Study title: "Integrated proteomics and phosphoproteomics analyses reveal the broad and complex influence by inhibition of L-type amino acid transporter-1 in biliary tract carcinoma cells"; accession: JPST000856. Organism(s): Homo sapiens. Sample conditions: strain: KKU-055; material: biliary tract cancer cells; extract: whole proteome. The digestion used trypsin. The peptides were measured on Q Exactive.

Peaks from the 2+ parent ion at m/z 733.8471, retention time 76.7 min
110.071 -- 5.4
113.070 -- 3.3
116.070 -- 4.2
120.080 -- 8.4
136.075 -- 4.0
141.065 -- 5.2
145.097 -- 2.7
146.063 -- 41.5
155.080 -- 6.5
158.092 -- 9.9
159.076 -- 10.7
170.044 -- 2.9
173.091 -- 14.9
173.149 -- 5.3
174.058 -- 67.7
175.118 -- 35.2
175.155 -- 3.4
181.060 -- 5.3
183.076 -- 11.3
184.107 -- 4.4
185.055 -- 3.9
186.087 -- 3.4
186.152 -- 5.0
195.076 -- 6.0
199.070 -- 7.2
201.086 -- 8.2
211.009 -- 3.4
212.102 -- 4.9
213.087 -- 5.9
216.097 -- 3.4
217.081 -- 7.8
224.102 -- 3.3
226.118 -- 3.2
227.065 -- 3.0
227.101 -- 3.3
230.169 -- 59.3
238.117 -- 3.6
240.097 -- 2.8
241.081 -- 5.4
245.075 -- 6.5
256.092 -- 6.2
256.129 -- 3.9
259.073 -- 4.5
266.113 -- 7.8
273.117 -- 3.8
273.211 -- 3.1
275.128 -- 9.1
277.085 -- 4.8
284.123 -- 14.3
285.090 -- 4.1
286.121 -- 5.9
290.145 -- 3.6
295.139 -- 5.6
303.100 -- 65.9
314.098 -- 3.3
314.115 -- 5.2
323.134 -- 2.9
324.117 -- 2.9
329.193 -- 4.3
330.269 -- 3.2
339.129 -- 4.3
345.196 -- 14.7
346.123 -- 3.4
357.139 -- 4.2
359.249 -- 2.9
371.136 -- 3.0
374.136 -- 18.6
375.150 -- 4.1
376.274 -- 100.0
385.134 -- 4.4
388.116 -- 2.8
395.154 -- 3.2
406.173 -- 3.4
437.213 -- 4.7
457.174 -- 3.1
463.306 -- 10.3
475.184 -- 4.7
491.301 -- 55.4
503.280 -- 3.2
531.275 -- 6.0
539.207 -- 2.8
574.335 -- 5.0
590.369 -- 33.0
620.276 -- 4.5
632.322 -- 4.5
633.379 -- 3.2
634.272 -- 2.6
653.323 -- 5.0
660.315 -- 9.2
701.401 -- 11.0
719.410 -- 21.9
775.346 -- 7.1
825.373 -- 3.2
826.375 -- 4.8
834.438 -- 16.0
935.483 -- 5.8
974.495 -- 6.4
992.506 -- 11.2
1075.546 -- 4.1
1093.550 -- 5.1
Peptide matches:
* [+42.0106]-MEATGTDEVDK[+229.1629], probability 99%
PTMs: acetylation on the N-terminus and a TMT 6/10/11-plex tag on K11
Precursor mass error: -0.9 ppm
Matched intensity: 64%
Protein: Cysteine protease ATG4C (ATG4C, Q96DT6)
Location: 1-11
Neutral mass: 1465.680 Da
Order not shown by the fragments: none
Interpreted peaks:
| m/z | ion |
|---|---|
| 141.065 | int. TG-18 |
| 145.097 | int. AT-28 |
| 146.063 | a1 |
| 155.080 | int. AT-18 |
| 159.076 | int. TG |
| 173.091 | int. AT |
| 174.058 | b1 |
| 183.076 | int. EA-18 |
| 199.070 | int. TD-18 |
| 201.086 | int. EA |
| 217.081 | int. TD |
| 227.065 | int. DE-18 |
| 230.169 | cleaved tag |
| 245.075 | int. DE |
| 285.090 | b2-18 |
| 303.100 | b2 |
| 346.123 | int. TDE |
| 359.249 | y1-17 |
| 374.136 | b3 |
| 375.150 | int. TGTD |
| 376.274 | y1 |
| 457.174 | b4-18 |
| 475.184 | b4 |
| 491.301 | y2 |
| 590.369 | y3 |
| 701.401 | y4-18 |
| 719.410 | y4 |
| 834.438 | y5 |
| 935.483 | y6 |
| 974.495 | y7-18 |
| 992.506 | y7 |
| 1075.546 | y8-18 |
| 1093.550 | y8 |